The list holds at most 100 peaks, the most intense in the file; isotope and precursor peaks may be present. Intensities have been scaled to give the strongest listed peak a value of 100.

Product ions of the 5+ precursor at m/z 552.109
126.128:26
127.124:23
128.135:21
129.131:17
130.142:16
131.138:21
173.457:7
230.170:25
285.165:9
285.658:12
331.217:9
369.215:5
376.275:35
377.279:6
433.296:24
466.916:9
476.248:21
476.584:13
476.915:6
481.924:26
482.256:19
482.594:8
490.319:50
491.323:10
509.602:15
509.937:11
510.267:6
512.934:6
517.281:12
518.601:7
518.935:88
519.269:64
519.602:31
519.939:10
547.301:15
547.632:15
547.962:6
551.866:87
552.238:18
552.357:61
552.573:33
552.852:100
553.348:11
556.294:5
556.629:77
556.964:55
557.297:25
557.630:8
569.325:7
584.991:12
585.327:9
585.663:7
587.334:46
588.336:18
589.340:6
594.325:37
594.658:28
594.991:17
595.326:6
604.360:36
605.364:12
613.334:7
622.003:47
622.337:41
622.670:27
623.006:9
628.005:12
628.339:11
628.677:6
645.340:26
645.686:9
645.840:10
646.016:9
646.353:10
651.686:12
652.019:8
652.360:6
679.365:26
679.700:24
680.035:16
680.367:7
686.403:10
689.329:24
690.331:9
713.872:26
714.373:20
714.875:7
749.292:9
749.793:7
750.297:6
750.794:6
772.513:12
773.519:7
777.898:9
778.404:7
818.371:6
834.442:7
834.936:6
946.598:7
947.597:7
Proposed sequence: [TMT6plex]-TADGDEGGK[TMT6plex]HQLITATVNGGK[TMT6plex] (99%)
Chemical formula: C109[13C]12H201N30[15N]3O39
Calculated monoisotopic mass: 2755.5073 Da
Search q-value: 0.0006
Peak labels: 126.128 tag reporter; 127.124 tag reporter; 128.135 tag reporter; 129.131 tag reporter; 130.142 tag reporter; 131.138 tag reporter; 230.170 tag ion; 331.217 b1; 376.275 y1; 377.279 y1 M+1; 433.296 y2; 476.248 b10^3; 476.584 b10^3 M+1; 476.915 b10^3 M+2; 490.319 y3; 491.323 y3 M+1; 517.281 b3; 518.935 b11^3; 519.269 b11^3 M+1; 519.602 b11^3 M+2; 519.939 b11^3 M+3; 556.294 b4-H2O; 556.629 b12^3; 556.964 b12^3 M+1; 557.297 b12^3 M+2; 557.630 b12^3 M+3; 587.334 y4-NH3; 588.336 y4-NH3 M+1; 589.340 y4-NH3 M+2; 594.325 b13^3; 594.658 b13^3 M+1; 594.991 b13^3 M+2; 595.326 b13^3 M+3; 604.360 y4; 605.364 y4 M+1; 628.005 b14^3; 628.339 b14^3 M+1; 628.677 b14^3 M+2; 645.340 b9^2; 645.840 b9^2 M+1; 651.686 b15^3; 652.019 b15^3 M+1; 686.403 y5-NH3; 689.329 b5; 690.331 b5 M+1; 713.872 b10^2; 714.373 b10^2 M+1; 714.875 b10^2 M+2; 777.898 b11^2; 778.404 b11^2 M+1; 818.371 b6; 834.442 b12^2

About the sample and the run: Origin (species): Arabidopsis thaliana. Sample conditions: material: seedling. enzyme=trypsin. The peptide ions were fragmented by HCD; the mass spectrometer was Q Exactive.